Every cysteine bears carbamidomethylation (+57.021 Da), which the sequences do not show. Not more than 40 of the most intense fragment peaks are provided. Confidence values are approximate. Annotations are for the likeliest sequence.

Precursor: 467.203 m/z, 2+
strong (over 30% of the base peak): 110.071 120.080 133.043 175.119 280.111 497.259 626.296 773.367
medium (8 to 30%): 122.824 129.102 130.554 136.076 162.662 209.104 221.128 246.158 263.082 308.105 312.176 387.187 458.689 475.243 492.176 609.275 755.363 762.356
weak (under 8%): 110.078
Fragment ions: 280.111 = a2, 626.296 = y5, 175.119 = y1, 110.071 = imm H, 497.259 = y4, 773.367 = y6, 120.080 = imm F, 133.043 = a1, 609.275 = y5-NH3, 312.176 = y2, 209.104 = int AH, 458.689 = parent-NH3++, 308.105 = b2, 755.363 = y6-H2O, 387.187 = y6++
Peptide candidates: {"CFENAHR": 0.99}
Modifications: only the fixed ones | Molecular formula: C38H56N14O12S | Bonds covered: 5 of 6 | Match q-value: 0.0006 | Neutral mass: 932.391 Da | Residues the ladder does not order: N4-A5

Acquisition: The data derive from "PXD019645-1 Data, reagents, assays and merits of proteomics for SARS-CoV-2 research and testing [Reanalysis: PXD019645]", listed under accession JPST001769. Digested with trypsin. Measured on Orbitrap Fusion Lumos.